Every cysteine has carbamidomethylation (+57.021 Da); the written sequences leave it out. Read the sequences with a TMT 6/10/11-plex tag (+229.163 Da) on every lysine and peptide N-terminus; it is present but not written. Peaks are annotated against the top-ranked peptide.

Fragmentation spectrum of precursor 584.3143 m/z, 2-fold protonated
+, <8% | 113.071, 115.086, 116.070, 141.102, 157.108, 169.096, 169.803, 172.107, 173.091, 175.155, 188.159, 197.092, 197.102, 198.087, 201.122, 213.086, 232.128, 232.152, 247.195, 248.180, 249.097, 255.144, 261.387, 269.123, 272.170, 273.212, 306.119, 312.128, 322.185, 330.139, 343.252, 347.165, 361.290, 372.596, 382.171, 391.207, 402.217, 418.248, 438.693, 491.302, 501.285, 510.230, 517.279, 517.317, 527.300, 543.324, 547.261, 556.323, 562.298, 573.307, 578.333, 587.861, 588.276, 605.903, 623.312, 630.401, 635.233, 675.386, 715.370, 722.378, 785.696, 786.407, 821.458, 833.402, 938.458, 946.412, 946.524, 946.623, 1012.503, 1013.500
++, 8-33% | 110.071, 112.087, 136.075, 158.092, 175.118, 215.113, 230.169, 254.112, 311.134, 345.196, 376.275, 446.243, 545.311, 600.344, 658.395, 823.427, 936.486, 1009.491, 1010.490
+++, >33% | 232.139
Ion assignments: 232.14 -> y2 | 545.31 -> b3 | 175.12 -> y1 | 658.40 -> b4 | 936.49 -> b6 | 230.17 -> tag ion | 158.09 -> y1-NH3 | 136.08 -> imm(Y) | 345.20 -> b1 | 446.24 -> b2 | 823.43 -> y7 | 215.11 -> y2-NH3 | 112.09 -> imm(R-NH3) | 517.32 -> a3 | 330.14 -> y3-NH3 | 821.46 -> b5 | 630.40 -> a4 | 623.31 -> y5 | 201.12 -> int. TV | 418.25 -> a2 | 157.11 -> y1-H2O | 527.30 -> b3-H2O | 722.38 -> y6 | 347.17 -> y3 | 510.23 -> y4
Possible identities:
1. DTVLYDGR: firm
Mods: only the fixed ones
Chemical formula: C48[13C]4H83N12[15N]O17
Theoretical neutral mass: 1166.6134 Da
Share of listed intensity explained: 61%
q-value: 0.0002
Neutral mass: 1166.614 Da
Order not fixed by the main ion series: none

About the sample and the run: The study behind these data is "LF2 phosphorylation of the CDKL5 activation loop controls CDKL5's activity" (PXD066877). Source species: Chlamydomonas reinhardtii. The proteins were cleaved with trypsin. Frag. method: HCD.